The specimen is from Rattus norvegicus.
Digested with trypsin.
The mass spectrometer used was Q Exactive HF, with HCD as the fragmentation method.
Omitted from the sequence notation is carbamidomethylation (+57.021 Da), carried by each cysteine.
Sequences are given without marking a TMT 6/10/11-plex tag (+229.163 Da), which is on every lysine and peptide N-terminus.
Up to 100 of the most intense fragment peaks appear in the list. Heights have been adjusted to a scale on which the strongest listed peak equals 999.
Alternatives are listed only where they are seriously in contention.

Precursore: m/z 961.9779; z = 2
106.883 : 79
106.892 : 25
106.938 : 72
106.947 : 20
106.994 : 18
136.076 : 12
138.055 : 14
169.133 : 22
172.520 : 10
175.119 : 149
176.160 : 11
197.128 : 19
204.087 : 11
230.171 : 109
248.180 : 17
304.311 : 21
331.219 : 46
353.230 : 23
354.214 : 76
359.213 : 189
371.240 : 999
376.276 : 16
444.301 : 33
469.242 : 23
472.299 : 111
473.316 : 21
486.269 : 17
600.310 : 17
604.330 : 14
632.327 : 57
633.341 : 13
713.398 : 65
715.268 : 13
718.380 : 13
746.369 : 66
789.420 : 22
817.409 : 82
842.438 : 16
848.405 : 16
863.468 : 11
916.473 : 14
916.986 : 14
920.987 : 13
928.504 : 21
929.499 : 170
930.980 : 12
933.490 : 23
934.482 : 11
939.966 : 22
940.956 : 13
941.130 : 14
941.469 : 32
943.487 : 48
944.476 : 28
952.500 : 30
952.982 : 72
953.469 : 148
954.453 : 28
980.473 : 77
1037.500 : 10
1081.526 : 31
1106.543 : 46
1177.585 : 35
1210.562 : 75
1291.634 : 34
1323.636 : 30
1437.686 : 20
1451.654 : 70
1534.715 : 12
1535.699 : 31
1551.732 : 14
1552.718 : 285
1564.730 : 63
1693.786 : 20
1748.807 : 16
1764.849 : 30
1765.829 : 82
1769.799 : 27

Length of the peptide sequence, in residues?
Peptide length = 14 residues.

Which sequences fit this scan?
EICNAYTELNDPVR - secure

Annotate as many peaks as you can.
136.08 = imm(Y), 169.13 = PV-CO internal, 175.12 = y1, 197.13 = PV internal, 230.17 = whole tag, 331.22 = a1, 353.23 = y3-H2O, 354.21 = y3-NH3, 359.21 = b1, 371.24 = y3, 444.30 = a2, 469.24 = y4-NH3, 472.30 = b2, 486.27 = y4, 600.31 = y5, 604.33 = a3, 632.33 = b3, 713.40 = y6, 718.38 = a4, 746.37 = b4, 817.41 = b5, 842.44 = y7, 943.49 = y8, 952.98 = precursor-H2O 2+, 953.47 = precursor-NH3 2+, 980.47 = b6, 1081.53 = b7, 1106.54 = y9, 1177.59 = y10, 1210.56 = b8, 1291.63 = y11, 1323.64 = b9, 1437.69 = b10, 1451.65 = y12, 1534.72 = b11-H2O, 1535.70 = b11-NH3, 1552.72 = b11, 1564.73 = y13

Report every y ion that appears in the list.
y1, y3, y4, y5, y6, y7, y8, y9, y10, y11, y12 and y13.

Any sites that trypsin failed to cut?
No site was missed.

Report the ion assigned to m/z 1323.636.
Identity of m/z 1323.636: b9 - the first 9 residues (EICNAYTEL), charge 1+.

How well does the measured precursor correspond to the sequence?
m/z (calc) = 961.9776; error = +0.3 ppm.